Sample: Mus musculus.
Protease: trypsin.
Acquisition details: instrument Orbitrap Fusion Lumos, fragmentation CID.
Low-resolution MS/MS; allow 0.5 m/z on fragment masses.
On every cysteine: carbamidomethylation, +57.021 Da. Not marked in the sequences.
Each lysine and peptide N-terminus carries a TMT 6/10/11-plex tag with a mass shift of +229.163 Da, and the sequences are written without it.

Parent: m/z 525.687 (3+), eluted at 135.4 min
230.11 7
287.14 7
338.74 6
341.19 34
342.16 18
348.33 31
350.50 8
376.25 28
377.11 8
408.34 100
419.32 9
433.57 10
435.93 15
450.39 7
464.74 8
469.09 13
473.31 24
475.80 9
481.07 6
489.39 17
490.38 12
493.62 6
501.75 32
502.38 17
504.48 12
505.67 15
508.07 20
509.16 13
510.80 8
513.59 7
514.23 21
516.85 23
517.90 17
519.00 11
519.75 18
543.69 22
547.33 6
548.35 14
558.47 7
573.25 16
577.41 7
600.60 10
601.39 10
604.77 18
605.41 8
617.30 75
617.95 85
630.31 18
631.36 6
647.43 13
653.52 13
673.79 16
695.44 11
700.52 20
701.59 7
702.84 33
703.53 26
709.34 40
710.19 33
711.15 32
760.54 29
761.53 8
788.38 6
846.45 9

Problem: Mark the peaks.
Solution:
* 376.25 = y1
* 489.39 = y2
* 647.43 = y4
* 760.54 = y5
* 700.52 = b2
* 408.34 = b3++
* 464.74 = b4++
* 600.60 = b7++
* 519.75 = p-H2O+++
* 377.11 = y1 isotope
* 701.59 = b2 isotope
* 761.53 = y5 isotope

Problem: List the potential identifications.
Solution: KIDLSAIK
Confidence: 85%
Next best: KLDISAIK - 10%
These differ only by I and L, which have the same mass.

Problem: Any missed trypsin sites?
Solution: No cut occurred after K1, so the count is 1.